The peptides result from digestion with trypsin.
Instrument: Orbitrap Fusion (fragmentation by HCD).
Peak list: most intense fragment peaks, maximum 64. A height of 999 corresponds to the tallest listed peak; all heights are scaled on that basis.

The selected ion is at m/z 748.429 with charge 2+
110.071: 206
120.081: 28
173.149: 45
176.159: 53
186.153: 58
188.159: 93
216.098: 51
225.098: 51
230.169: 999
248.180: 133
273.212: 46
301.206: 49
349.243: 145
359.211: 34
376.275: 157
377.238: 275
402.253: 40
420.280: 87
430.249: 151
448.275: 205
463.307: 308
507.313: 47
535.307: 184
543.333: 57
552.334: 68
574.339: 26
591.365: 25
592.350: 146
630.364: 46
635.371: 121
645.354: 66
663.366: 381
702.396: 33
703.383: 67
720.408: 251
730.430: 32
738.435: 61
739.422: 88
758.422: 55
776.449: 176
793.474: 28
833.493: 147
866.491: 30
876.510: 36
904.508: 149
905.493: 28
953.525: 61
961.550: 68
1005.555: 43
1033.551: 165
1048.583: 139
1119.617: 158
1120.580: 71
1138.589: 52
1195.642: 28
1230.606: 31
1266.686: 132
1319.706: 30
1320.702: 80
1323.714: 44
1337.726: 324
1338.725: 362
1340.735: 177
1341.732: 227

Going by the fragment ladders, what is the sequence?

A neutral mass of 1494.843 Da follows from the precursor at m/z 748.429 with charge 2+.

y ladder, starting at 19.018 for water plus a proton, read from the C-terminus:
y1 376.275: +357.257 = K(+229.16)
y2 463.307: +87.032 = S
y3 592.350: +129.043 = E
y4 720.408: +128.058 = Q
y5 833.493: +113.085 = L/I
y6 961.550: +128.057 = Q
y7 1048.583: +87.033 = S
y8 1119.617: +71.034 = A
Whole peptide (MH+) minus the last y ion: 376.23 = F with the terminal +229.16

Here is the b series, read from the N-terminus and starting from a proton (1.007):
b1 377.238: +376.231 = F with the terminal +229.16
b2 448.275: +71.037 = A
b3 535.307: +87.032 = S
b4 663.366: +128.059 = Q
b5 776.449: +113.083 = L/I
b6 904.508: +128.059 = Q
b7 1033.551: +129.043 = E
b8 1120.580: +87.029 = S
Going from the last b ion to the whole peptide (MH+ minus water): 357.26 = K(+229.16)

The peptide assignment is [+229.1629]-FASQIQESK[+229.1629], for which the calculated mass is 1494.845 Da. The masses do not tell L from I, so that choice is not read from the ladders.

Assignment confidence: 0.99
Fragment assignments:
230.169,intact tag
663.366,b4
463.307,y2
377.238,b1
720.408,y4
448.275,b2
535.307,b3
776.449,b5
1033.551,b7
1119.617,y8
376.275,y1
904.508,b6
833.493,y5
592.350,y3
349.243,a1
1048.583,y7
635.371,a4
739.422,parent-H2O++
420.280,a2
1120.580,b8
961.550,y6
703.383,y4-NH3
645.354,b4-H2O
216.098,internal-SQ
507.313,a3
1005.555,a7
876.510,a6
702.396,y4-H2O
120.081,Imm-F
574.339,y3-H2O